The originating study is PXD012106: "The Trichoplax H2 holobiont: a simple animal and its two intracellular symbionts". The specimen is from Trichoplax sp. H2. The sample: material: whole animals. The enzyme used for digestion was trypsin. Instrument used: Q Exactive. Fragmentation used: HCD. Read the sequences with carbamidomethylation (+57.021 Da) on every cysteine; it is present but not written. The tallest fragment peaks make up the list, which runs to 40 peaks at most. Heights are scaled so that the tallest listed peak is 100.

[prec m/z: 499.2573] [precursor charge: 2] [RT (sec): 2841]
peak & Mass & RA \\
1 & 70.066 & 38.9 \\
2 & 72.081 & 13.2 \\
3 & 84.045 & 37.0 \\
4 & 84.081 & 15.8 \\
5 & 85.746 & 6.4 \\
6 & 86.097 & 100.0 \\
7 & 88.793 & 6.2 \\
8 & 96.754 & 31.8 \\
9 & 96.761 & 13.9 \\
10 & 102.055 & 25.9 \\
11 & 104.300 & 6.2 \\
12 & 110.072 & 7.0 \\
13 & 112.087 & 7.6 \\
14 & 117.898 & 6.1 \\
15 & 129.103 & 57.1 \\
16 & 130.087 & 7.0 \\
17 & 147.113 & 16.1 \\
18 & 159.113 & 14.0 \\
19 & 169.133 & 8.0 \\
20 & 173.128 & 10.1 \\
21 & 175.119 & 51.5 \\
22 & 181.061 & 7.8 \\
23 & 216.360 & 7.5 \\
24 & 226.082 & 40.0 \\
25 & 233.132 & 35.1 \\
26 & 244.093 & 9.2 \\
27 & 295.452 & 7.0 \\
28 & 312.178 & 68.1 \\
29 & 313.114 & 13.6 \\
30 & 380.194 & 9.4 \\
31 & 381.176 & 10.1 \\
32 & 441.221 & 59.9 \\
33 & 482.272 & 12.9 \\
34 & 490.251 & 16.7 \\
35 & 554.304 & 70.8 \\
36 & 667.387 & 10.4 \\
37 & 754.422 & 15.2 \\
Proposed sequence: ENSLIEHR [99%]
Calculated mass: 996.4989 Da
Precursor mass error: +1.2 ppm
Backbone bonds with an ion: 6 of 7
Protein: H(+)-transporting two-sector ATPase (TRIADDRAFT_50246, B3RW75)
Protein positions: 138-145
Measured neutral mass: 996.500 Da
Order not fixed by the main ion series: E1-N2
Peaks accounted for: 86.097: L/I immonium, 554.304: y4, 312.178: y2, 441.221: y3, 175.119: y1, 226.082: b2-18, 84.045: E-18 immonium, 102.055: a1, 490.251: precursor-18^2, 754.422: y6, 313.114: b3-18, 667.387: y5, 380.194: internal-IEH, 244.093: b2, 112.087: R-17 immonium, 110.072: H immonium